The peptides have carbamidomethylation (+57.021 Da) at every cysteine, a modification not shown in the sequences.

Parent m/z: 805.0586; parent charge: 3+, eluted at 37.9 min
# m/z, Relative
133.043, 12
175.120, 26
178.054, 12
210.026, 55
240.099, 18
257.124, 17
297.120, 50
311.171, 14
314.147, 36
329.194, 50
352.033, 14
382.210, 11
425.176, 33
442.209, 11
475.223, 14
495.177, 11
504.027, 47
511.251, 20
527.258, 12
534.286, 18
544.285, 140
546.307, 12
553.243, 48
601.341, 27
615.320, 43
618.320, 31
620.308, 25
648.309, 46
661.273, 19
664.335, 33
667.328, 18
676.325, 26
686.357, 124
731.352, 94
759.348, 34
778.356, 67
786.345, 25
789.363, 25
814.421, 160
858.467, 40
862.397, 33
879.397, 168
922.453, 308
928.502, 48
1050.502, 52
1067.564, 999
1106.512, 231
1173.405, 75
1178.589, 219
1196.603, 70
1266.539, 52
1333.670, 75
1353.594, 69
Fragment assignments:
- 175.120: y1
- 544.285: y5
- 615.320: y6
- 686.357: y7
- 814.421: y8
- 1067.564: y11
- 534.286: y11^2
- 1196.603: y12
- 1333.670: y13
- 922.453: y19^2
- 1050.502: y21^2
- 314.147: b3
- 442.209: b4
- 667.328: b6
- 527.258: y5-NH3
- 1178.589: y12-H2O
- 297.120: b3-NH3
- 425.176: b4-NH3
- 553.243: b5-NH3
- 257.124: QQ internal
- 311.171: PAAA internal
- 382.210: PGVQ internal
- 511.251: PAAAAE internal
First choice: QGQQQPAAAAEHT(+27.99)PGVQAAPTGNR
Posterior probability: 0.90
Theoretical neutral mass: 2412.1530 Da
Precursor error: +0.4 ppm
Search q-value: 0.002
Source protein: Uncharacterized protein (CHLRE_06g278102v5, A0A2K3DNW4)
Residues: 169-192
Protein's organism: Chlamydomonas reinhardtii

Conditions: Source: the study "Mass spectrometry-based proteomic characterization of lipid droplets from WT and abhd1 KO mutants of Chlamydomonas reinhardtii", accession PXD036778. The sample analysed here came from Chlamydomonas reinhardtii. The sample: material: isolated lipid droplets; treatment: nitrogen starvation; genotype: abhd1-1 knockout. Proteins were digested with trypsin. The spectra were recorded on Q Exactive HF.